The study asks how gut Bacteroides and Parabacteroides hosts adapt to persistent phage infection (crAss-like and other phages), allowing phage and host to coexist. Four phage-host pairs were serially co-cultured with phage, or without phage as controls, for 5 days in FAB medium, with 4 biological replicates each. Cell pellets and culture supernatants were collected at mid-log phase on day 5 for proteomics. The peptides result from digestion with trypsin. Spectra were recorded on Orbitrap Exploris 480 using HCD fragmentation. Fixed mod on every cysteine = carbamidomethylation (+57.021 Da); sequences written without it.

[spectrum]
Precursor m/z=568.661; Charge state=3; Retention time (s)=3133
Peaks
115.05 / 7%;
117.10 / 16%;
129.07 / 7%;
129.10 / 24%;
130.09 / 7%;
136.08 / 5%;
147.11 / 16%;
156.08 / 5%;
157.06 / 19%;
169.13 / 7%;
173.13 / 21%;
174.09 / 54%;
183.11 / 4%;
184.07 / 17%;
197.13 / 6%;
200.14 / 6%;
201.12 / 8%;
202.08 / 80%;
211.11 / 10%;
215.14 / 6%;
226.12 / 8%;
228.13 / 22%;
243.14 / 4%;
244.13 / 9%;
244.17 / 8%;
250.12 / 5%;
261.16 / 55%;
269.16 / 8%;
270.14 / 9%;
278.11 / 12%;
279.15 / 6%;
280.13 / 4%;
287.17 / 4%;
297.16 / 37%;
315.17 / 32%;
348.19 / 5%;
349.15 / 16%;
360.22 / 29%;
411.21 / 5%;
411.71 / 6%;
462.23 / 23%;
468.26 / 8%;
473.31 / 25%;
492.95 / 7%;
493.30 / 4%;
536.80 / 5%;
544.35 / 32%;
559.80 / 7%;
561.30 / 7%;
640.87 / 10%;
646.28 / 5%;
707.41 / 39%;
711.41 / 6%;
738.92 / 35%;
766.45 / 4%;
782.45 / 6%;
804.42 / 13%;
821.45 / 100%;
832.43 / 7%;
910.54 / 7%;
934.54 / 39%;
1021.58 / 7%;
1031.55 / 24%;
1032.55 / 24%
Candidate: VQPVAEAVKAPVAEAPK
Chance of being right: 90%
Modified residues: none; Theoretical neutral mass: 1702.9618 Da; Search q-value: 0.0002; From protein: Transcription termination factor Rho (rho, A0A412YG08); Organism: Bacteroides intestinalis; Residues whose order the peaks leave open: V1-Q2, P3-V4, A5-V8, P11-A15
Assigned peaks:
- y1-H2O, 129.10
- y1-NH3, 130.09
- y1, 147.11
- a2, 200.14
- b2-NH3, 211.11
- b2, 228.13
- y2, 244.17
- y15^3+, 492.95
- y13^2+, 640.87
- y7, 711.41
- y15^2+, 738.92
- y8, 782.45
- y9, 910.54
Apparently also in the isolation window: NSINYALVNK/2 at m/z 568.31, with b2 202.08, y2 261.16, b3 315.17, y3 360.22, y4 473.31, y5 544.35, y6 707.41, y7 821.45, y8 934.54, y9 1021.58